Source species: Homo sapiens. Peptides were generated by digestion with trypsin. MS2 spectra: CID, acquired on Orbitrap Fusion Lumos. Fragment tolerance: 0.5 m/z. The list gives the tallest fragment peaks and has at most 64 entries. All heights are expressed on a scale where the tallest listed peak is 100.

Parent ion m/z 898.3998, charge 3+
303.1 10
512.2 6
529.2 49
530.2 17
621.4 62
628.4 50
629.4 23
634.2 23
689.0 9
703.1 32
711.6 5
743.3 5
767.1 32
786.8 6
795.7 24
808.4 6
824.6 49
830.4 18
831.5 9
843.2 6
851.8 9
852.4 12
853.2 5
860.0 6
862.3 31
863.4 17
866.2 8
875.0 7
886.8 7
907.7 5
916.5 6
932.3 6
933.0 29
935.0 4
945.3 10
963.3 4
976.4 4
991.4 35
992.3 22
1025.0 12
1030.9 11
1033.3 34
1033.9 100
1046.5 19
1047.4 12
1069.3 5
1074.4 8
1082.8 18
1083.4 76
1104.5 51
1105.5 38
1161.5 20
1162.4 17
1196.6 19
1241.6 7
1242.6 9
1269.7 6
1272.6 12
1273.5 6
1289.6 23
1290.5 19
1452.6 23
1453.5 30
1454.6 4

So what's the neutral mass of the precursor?
2692.178 Da, from (m/z − 1.00728) × 3.

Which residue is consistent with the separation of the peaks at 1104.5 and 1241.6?
The observed gap, 137.1, agrees with the residue mass of histidine (H), 137.1.

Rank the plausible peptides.
[+229.1629]-C[+57.0215]EDLDELHYQDTDSDVPEQR
ID confidence: firm
Alternatives: -

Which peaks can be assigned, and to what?
303.1 y(2)
529.2 y(4)
628.4 y(5)
743.3 y(6)
830.4 y(7)
945.3 y(8)
1046.5 y(9)
1161.5 y(10)
1289.6 y(11)
1452.6 y(12)
795.7 y(13)++
851.8 y(14)++
916.5 y(15)++
1030.9 y(17)++
634.2 b(3)
862.3 b(5)
991.4 b(6)
1104.5 b(7)
1241.6 b(8)
621.4 b(8)++
703.1 b(9)++
767.1 b(10)++
824.6 b(11)++
875.0 b(12)++
932.3 b(13)++
976.4 b(14)++
1033.3 b(15)++
1083.4 b(16)++
512.2 y(4)-NH3
963.3 a(6)
530.2 y(4) isotope
629.4 y(5) isotope
831.5 y(7) isotope
863.4 b(5) isotope
992.3 b(6) isotope
1047.4 y(9) isotope
1105.5 b(7) isotope
1162.4 y(10) isotope
1290.5 y(11) isotope

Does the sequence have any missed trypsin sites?
It has none.